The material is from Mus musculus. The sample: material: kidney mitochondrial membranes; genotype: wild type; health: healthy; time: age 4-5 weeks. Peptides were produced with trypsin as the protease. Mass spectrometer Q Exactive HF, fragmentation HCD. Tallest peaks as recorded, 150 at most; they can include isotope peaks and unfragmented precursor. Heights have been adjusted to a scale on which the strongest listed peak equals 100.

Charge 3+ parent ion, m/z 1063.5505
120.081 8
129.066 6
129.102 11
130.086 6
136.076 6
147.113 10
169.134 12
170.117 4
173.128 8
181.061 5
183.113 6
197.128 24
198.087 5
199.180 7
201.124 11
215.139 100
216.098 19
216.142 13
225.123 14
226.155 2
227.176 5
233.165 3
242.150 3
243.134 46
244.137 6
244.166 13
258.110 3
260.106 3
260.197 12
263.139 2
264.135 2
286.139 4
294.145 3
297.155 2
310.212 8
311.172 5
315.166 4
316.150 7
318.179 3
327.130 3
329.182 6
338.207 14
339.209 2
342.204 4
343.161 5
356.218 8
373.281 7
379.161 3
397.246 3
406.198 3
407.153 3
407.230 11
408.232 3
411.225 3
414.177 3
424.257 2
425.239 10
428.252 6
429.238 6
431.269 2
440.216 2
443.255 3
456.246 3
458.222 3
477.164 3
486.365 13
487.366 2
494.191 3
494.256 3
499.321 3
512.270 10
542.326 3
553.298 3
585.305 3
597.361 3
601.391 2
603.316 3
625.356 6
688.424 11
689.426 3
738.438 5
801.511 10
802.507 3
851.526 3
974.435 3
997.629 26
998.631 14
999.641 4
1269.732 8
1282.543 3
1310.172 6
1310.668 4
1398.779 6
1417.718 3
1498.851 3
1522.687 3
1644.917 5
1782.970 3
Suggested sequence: EILSQYDSTIQEHFVEGSQPVLSDLLLK
Chance of being right: 99%
Molecular formula: C143H226N34O48
Theoretical neutral mass: 3187.6289 Da
Precursor error: +0.2 ppm
Matched intensity: 77%
Bonds covered: 13 of 27
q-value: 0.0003
Neutral mass: 3187.630 Da
Labelled peaks: 215.139: a2, 243.134: b2, 997.629: y9, 197.128: int. PV, 216.098: int. SQ, 998.631: y9 iso1, 225.123: b2-18, 338.207: b3-18, 486.365: y4, 216.142: a2 iso1, 169.134: int. PV-28, 260.197: y2, 201.124: int. LS, 688.424: y6, 129.102: y1-18, 147.113: y1, 425.239: b4-18, 801.511: y7, 512.270: int. PVLSD, 356.218: b3, 310.212: int. PVL, 1269.732: y12, 120.081: imm(F), 173.128: int. LS-28, 373.281: y3, 316.150: int. LSD, 199.180: int. IL-28, 1398.779: y13, 625.356: int. PVLSDL, 130.086: y1-17, 136.076: imm(Y), 183.113: int. LS-18, 329.182: int. LSQ, 244.137: b2 iso1, 227.176: int. IL, 198.087: int. SQ-18, 311.172: int. LSQ-18, 1644.917: y15, 999.641: y9 iso2, 286.139: int. VEG, 342.204: int. DLL, 397.246: int. PVLS, 689.426: y6 iso1, 802.507: y7 iso1, 494.191: int. SQYD, 499.321: y9(2+), 407.153: int. QYD, 379.161: int. SQY, 242.150: int. IQ, 553.298: b5-18, 414.177: int. EHF, 258.110: int. QE, 601.391: y5, 487.366: y4 iso1, 339.209: b3-18 iso1